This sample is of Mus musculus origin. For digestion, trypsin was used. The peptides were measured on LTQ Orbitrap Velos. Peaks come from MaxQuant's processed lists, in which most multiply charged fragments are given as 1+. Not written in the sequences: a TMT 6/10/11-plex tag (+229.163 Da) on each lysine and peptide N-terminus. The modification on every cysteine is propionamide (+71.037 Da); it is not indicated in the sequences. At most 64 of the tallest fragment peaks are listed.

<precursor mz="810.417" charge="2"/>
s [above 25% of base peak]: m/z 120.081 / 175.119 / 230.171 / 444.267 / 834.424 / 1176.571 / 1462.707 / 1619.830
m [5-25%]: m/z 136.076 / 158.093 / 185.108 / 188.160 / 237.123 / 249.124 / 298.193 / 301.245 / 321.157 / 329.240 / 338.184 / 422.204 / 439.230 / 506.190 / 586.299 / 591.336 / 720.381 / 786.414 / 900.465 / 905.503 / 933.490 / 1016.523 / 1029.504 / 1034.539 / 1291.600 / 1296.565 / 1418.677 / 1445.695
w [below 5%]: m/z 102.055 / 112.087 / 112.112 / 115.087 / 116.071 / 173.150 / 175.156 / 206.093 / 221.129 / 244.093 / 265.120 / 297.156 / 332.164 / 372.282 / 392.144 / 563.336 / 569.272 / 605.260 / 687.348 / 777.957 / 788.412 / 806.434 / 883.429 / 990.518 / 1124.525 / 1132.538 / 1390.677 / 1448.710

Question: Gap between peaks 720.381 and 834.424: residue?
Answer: For a gap of 114.043, the match is asparagine (N), with residue mass 114.043.

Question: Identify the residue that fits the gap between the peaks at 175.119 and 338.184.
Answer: Between the peaks lies a gap of 163.065, matching tyrosine (Y), for which the residue mass is 163.063.

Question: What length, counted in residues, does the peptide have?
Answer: A total of 11 residues.

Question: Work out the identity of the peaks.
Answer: 102.055 immonium E; 112.087 immonium R-NH3; 120.081 immonium F; 136.076 immonium Y; 158.093 y1-NH3; 175.119 y1; 221.129 int. TF-CO; 230.171 tag ion; 237.123 int. TY-CO; 244.093 int. EN; 249.124 int. TF; 265.120 int. TY; 301.245 a1; 321.157 y2-NH3; 329.240 b1; 338.184 y2; 392.144 int. DFE; 422.204 y3-NH3; 439.230 y3; 444.267 b2; 506.190 int. DFEN; 563.336 a3; 569.272 y4-NH3; 586.299 y4; 591.336 b3; 687.348 y5; 720.381 b4; 786.414 y6; 834.424 b5; 883.429 y7-NH3; 900.465 y7; 933.490 b6; 1016.523 b7-H2O; 1029.504 y8; 1034.539 b7; 1176.571 y9; 1291.600 y10; 1619.830 precursor

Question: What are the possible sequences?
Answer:
#1 VDFENVTFTYR 99%

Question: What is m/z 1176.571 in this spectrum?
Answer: The peak at m/z 1176.571 is y9: the last 9 residues (FENVTFTYR), charge 1+.

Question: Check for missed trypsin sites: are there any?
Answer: No.

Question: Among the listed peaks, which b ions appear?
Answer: b1, b2, b3, b4, b5, b6 and b7.